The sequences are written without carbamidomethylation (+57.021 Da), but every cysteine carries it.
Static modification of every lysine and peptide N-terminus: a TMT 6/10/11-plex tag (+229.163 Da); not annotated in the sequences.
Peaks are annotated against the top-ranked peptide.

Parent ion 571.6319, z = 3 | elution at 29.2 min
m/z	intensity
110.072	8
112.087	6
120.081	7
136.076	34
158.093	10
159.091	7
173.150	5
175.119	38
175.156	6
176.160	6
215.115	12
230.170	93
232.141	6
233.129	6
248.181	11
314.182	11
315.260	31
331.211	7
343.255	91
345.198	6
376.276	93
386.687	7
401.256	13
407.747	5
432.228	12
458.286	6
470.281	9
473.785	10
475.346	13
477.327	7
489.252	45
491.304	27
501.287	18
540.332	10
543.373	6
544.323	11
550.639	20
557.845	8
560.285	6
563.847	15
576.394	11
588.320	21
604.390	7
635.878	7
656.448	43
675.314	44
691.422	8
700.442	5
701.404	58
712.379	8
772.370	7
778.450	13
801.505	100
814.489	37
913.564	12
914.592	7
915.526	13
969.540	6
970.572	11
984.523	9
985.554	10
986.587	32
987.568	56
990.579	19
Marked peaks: 230.170: cleaved tag, 376.276: y1, 675.314: b4, 136.076: immonium Y, 491.304: y2, 778.450: y5, 432.228: b2, 691.422: y4, 772.370: b5, 604.390: y3, 345.198: b1, 560.285: b3
Proposed peptide: DSQDPYSSLDK 0.99
PTMs: only the fixed ones; Calculated monoisotopic mass: 1711.8670 Da; Precursor error: +4.0 ppm; Bond coverage: 10 of 10; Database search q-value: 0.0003; Organism: Rattus norvegicus; Neutral mass: 1711.874 Da

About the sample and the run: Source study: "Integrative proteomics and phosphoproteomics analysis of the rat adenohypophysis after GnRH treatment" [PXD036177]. The sample originates from Rattus norvegicus. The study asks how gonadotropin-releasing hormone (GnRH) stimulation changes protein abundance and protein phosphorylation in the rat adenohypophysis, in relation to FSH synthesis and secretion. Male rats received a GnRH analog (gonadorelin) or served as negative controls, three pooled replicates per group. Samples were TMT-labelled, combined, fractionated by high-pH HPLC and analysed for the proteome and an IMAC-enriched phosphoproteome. Sample details: material: adenohypophysis; multiplexed conditions: negative control and GnRH (gonadorelin) treated. Protease: trypsin. Fragmentation was carried out by HCD, with Q Exactive HF as the instrument.